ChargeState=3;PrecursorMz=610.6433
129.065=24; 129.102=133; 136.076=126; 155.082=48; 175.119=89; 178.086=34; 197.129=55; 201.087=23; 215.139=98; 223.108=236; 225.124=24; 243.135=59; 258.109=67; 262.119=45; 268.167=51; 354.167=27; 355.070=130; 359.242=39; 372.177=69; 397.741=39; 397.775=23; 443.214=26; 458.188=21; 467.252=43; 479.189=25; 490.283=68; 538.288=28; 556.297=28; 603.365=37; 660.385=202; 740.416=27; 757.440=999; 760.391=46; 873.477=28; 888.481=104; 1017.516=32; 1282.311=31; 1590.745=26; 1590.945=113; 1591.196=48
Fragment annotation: 175.12 is y1; 359.24 is y3; 490.28 is y4; 603.37 is y5; 660.39 is y6; 757.44 is y7; 888.48 is y8; 1017.52 is y9; 243.14 is b2; 372.18 is b3; 556.30 is b5; 740.42 is y7-NH3; 225.12 is b2-H2O; 354.17 is b3-H2O; 467.25 is b4-H2O; 538.29 is b5-H2O; 215.14 is a2; 155.08 is int(PG); 201.09 is int(AE); 258.11 is int(EQ); 268.17 is int(PGL); 443.21 is int(EIAE); 458.19 is int(AEQE)
Match: EIEIAEQEMPGLMALR
Posterior probability: 0.99
Modifications: none | Formula: C78H132N20O26S2 | Theoretical neutral mass: 1828.9063 Da | Share of listed intensity explained: 66% | Backbone bonds with an ion: 11 of 15 | Neutral mass: 1828.908 Da | Residues whose order the peaks leave open: E1-I2, I4-A5, E6-Q7, A14-L15

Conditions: The material is from Schistosoma mansoni. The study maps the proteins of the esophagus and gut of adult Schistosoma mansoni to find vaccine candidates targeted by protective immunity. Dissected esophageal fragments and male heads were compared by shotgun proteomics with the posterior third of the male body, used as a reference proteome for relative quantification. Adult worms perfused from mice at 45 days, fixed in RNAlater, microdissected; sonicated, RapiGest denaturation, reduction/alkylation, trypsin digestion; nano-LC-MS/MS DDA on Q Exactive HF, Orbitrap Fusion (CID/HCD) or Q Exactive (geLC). Conditions of this sample: material: esophageal fragment; time: adult, 45 days after mouse infection. The peptides result from digestion with trypsin.